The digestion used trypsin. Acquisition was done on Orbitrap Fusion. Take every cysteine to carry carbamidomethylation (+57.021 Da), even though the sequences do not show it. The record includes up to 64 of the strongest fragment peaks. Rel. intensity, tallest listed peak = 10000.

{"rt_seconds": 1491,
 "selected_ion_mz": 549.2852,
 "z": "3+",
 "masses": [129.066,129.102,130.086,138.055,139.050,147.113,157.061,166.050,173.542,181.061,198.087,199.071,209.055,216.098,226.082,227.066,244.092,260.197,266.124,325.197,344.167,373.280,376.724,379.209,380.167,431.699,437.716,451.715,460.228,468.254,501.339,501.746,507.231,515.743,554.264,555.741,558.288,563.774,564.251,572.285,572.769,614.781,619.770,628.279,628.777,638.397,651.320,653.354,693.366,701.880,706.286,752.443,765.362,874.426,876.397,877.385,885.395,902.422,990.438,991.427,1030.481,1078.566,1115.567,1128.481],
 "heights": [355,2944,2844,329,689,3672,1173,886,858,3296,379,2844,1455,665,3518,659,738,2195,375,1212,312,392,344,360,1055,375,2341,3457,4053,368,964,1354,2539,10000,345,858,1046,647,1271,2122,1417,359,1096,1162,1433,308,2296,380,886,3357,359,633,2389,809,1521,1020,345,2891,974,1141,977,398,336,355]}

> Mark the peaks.
y1 +K at 147.11 | y2 +L at 260.20 | y3 +I at 373.28 | y4 +Q at 501.34 | y5 +H at 638.40 | y6 +N at 752.44 | y6^2 at 376.72 | y9 +PND at 1078.57 | y11^2 +AR at 653.35 | y12^2 +P at 701.88 | y12^3 at 468.25 | b2 +EN at 244.09 | y1-18 at 129.10 | y1-17 at 130.09 | y12-17^2 at 693.37 | b2-18 at 226.08 | b2-17 at 227.07 | b8-18 at 876.40 | b8-17 at 877.39 | b9-18 at 990.44 | b9-17 at 991.43 | b10-17 at 1128.48 | b10-18^2 at 564.25 | b11-18^2 at 628.28 | b11-17^2 at 628.78 | a2 at 216.10 | int PAR at 325.20 | int HQI at 379.21 | int NHQ at 380.17 | int PARPND at 651.32 | int PNDNHQ at 706.29

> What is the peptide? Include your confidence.
#1 ENPARPNDNHQILK (prob. 99%)